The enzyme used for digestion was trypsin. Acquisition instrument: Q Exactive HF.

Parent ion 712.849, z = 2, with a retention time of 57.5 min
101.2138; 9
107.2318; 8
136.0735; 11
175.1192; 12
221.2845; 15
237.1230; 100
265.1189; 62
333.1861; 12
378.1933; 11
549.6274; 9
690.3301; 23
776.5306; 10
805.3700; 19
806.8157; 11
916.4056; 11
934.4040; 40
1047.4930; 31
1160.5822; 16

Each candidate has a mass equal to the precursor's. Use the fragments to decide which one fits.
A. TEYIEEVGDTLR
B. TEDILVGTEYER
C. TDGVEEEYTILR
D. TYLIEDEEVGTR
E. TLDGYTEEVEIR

(D)

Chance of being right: 99%
Ion assignments:
m/z 136.0735: immonium Y
m/z 175.1192: y1
m/z 237.1230: a2
m/z 265.1189: b2
m/z 333.1861: y3
m/z 690.3301: y6
m/z 805.3700: y7
m/z 916.4056: y8-H2O
m/z 934.4040: y8
m/z 1047.4930: y9
m/z 1160.5822: y10